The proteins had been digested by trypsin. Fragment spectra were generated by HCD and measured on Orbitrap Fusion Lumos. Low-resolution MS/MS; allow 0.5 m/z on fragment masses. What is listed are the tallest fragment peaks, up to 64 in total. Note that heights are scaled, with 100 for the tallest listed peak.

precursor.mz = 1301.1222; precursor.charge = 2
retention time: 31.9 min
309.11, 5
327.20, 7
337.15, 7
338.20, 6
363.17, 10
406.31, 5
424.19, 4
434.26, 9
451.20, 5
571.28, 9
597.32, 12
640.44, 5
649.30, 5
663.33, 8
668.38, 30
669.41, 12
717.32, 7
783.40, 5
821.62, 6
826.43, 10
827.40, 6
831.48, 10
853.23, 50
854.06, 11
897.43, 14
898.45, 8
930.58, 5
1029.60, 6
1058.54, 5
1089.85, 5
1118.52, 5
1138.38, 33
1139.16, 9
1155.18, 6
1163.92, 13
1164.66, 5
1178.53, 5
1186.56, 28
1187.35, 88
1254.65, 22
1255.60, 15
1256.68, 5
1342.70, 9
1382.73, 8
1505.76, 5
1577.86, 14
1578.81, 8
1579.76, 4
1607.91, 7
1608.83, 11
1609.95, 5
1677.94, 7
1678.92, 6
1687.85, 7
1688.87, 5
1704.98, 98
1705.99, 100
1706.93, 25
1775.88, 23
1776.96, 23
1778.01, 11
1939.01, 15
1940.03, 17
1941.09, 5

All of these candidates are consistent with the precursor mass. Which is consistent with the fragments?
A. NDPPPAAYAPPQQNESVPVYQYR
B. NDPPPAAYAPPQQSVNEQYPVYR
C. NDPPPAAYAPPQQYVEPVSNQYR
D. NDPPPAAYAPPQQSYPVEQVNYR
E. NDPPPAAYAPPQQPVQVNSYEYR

E, peptide NDPPPAAYAPPQQPVQVNSYEYR. Matched b and y ions: 18 for A, 17 for B, 17 for C, 16 for D and 20 for E.

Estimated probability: 99%
Identified fragments:
309.11 → b3-H2O
327.20 → b3
338.20 → y2
406.31 → b4-H2O
424.19 → b4
663.33 → b7
717.32 → y5
826.43 → b8
827.40 → b8 isotope
831.48 → y6
853.23 → y14^2+
897.43 → b9
898.45 → b9 isotope
930.58 → y7
1058.54 → y8
1089.85 → y19^2+
1138.38 → y20^2+
1186.56 → y21^2+
1254.65 → y10
1255.60 → y10 isotope
1382.73 → y11
1607.91 → y13
1687.85 → y14-NH3
1688.87 → y14-NH3 isotope
1704.98 → y14
1705.99 → y14 isotope
1775.88 → y15
1776.96 → y15 isotope
1939.01 → y16
1940.03 → y16 isotope